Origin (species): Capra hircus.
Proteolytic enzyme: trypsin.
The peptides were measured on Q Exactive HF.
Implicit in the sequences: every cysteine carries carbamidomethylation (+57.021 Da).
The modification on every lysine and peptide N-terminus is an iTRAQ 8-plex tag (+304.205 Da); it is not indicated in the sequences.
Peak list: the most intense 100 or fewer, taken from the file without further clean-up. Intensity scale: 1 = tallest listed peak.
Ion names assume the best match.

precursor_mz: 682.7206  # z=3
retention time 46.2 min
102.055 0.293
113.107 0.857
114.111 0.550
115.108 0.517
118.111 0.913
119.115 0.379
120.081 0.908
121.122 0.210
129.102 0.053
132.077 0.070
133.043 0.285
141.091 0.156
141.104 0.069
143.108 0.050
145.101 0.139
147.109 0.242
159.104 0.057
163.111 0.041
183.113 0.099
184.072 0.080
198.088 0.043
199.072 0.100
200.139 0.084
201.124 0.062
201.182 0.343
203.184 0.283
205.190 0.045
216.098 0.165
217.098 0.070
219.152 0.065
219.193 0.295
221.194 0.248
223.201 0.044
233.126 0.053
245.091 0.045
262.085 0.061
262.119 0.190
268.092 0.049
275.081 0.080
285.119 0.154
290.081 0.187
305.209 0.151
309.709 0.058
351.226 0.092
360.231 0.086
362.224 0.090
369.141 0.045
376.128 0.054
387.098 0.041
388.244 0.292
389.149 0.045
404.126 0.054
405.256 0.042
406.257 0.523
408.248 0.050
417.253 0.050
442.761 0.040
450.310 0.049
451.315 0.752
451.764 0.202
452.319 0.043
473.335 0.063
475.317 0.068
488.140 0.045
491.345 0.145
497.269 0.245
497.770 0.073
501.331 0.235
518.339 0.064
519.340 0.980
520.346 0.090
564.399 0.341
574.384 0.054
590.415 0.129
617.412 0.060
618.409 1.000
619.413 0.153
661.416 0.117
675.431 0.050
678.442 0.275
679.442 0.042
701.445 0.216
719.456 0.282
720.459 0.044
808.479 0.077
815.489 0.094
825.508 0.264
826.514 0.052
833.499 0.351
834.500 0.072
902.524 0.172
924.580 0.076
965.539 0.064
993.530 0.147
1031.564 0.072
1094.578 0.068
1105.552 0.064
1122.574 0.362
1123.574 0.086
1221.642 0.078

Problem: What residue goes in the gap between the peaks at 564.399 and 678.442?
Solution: The residue matching the gap of 114.043 is asparagine (N), residue mass 114.043.

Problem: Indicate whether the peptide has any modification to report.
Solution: None to report.

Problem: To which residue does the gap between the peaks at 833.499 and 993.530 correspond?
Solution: The residue matching the gap of 160.031 is cysteine (C) with carbamidomethylation, residue mass 160.031.

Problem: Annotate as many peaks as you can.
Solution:
y(1) +K 451.315
y(2) +L 564.399
y(3) +N 678.442
y(4) +F 825.508
y(5) +V 924.580
b(1) +T 406.257
b(2) +I 519.340
b(3) +V 618.409
b(4) +T 719.456
b(5) +N 833.499
b(6) +C 993.530
b(7) +E 1122.574
b(8) +V 1221.642
y(3)-NH3 661.416
y(4)-NH3 808.479
b(2)-H2O 501.331
b(4)-H2O 701.445
b(5)-H2O 815.489
b(7)-NH3 1105.552
a(2) 491.345
a(3) 590.415
a(6) 965.539
a(7) 1094.578
VT-H2O internal 183.113
TN-H2O internal 198.088
VT internal 201.124
TN internal 216.098
CE-CO internal 262.085
FN internal 262.119
NC internal 275.081
CE internal 290.081
TNC internal 376.128
CEV internal 389.149
imm. E 102.055
imm. C(cam) 133.043
intact tag 305.209
tag reporter 113.107
tag reporter 114.111
tag reporter 115.108
tag reporter 118.111
tag reporter 119.115
tag reporter 121.122
y(1) 13C 452.319
b(2) 13C 520.346
b(3) 13C 619.413
y(3) 13C 679.442
b(4) 13C 720.459
y(4) 13C 826.514
b(5) 13C 834.500
b(7) 13C 1123.574

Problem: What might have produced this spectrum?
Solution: TIVTNCEVFNLK, 99%

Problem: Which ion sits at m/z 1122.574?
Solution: m/z 1122.574 is due to b(7), that is, the first 7 residues (TIVTNCE), charge 1+.